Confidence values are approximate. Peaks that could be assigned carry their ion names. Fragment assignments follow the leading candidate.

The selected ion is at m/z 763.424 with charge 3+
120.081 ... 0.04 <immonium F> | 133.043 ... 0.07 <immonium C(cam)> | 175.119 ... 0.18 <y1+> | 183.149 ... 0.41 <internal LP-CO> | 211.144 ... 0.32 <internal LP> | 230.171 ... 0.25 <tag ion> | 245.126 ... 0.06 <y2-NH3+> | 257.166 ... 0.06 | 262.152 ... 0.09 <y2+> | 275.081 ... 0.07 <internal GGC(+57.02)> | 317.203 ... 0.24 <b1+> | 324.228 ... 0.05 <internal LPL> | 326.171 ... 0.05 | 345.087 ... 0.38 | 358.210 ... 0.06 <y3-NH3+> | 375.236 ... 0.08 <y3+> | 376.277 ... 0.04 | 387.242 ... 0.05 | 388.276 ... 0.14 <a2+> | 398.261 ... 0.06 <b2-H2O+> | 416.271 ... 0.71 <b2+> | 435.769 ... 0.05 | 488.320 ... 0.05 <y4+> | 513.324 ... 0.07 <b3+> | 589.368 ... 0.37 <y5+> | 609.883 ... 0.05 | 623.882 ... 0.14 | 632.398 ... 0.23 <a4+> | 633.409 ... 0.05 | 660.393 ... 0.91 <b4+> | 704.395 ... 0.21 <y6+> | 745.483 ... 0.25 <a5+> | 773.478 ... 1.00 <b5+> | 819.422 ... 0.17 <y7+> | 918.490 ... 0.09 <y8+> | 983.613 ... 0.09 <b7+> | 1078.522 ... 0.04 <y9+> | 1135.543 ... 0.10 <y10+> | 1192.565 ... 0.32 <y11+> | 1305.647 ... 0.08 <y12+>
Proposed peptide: (+229.16)-SVPFLPLLGGC(+57.02)VDDTILSR
Confidence: very strong, 99%
Mods: a TMT 6/10/11-plex tag on the N-terminus and carbamidomethylation on C11
Formula: C100[13C]4H171N24[15N]O30S
Calculated monoisotopic mass: 2287.2449 Da
Protein match: Large ribosomal subunit protein uL10m (Mrpl10, Q3TBW2)
Location: 170-188
Organism: Mus musculus
Order not fixed by the main ion series: P6-L7

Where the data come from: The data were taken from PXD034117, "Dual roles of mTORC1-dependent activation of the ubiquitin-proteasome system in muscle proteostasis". organism=Mus musculus. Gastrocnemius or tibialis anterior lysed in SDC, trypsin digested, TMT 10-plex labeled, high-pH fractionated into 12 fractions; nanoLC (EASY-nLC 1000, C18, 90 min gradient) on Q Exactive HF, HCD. Sample conditions: material: skeletal muscle. Digested with trypsin. Spectra were acquired on Q Exactive HF.